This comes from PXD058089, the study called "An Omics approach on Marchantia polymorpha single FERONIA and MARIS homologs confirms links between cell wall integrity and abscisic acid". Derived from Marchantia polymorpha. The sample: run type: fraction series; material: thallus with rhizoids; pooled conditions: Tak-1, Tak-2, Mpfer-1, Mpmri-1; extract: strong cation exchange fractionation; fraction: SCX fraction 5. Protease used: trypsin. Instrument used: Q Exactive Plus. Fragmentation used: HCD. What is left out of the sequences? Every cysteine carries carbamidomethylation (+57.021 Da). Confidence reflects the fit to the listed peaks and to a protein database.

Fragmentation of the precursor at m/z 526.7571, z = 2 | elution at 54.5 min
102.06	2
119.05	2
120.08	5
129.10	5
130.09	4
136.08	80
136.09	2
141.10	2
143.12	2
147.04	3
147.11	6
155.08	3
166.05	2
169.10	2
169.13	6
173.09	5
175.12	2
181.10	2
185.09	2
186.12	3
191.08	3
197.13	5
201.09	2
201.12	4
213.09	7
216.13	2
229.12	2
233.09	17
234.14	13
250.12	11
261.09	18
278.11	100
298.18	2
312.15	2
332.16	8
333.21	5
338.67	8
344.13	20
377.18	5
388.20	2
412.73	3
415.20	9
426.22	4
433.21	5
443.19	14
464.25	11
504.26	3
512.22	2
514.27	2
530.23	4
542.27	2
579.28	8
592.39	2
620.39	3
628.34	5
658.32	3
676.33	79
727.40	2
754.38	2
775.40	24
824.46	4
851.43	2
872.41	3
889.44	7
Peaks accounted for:
y1-18 129.10
y1-17 130.09
imm(Y) 136.08
y1 147.11
internal VP-28 169.13
internal PD-28 185.09
internal VP 197.13
internal PD 213.09
y2-18 216.13
y2 234.14
a2 250.12
b2-17 261.09
b2 278.11
internal VPD 312.15
y3 333.21
y6^2+ 338.67
internal PDM 344.13
b3 377.18
y7^2+ 388.20
internal VPDM 443.19
y4 464.25
internal PDMVS 530.23
y5 579.28
y6-18 658.32
y6 676.33
y7 775.40
y8-17 872.41
y8 889.44
Match: YNVPDMVSK
Probability correct: 99%
Runners-up: none found
Modified residues: none; Theoretical neutral mass: 1051.5008 Da; Matched intensity: 78%; Species: Marchantia polymorpha; Precursor neutral mass: 1051.500 Da